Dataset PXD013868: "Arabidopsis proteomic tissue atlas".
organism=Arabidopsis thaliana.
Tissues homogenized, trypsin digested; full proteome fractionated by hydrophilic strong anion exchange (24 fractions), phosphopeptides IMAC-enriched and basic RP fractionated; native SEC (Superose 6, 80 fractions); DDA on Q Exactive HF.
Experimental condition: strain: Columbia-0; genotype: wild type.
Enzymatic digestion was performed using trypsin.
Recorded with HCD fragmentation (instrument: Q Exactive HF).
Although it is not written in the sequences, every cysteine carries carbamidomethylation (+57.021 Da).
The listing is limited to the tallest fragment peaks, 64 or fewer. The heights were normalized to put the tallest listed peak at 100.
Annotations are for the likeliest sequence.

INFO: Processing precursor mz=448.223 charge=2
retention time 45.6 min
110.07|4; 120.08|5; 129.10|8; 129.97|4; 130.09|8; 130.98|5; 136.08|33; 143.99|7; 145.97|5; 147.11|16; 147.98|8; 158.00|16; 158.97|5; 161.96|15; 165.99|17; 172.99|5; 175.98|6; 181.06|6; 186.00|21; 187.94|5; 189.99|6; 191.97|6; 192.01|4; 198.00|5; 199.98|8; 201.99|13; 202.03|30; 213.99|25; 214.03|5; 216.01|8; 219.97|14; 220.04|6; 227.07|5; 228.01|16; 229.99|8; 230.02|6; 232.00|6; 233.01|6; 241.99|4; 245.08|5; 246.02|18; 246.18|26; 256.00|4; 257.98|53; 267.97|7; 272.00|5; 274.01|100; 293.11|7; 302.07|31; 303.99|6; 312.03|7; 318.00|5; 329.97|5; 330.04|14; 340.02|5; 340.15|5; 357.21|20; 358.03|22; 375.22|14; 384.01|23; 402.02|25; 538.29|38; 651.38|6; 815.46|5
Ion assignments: y1-H2O 129.10 | y1-NH3 130.09 | imm(Y) 136.08 | y1 147.11 | b2-H2O 227.07 | b2 245.08 | y2 246.18 | b3-H2O 340.15 | y3-H2O 357.21 | y3 375.22 | y4 538.29 | y5 651.38
First choice: EDLYEVK
Estimated confidence: 99%
Modifications: none; Molecular formula: C40H62N8O15; Calculated mass: 894.4335 Da; Intensity explained: 22%; Bond coverage: 5 of 6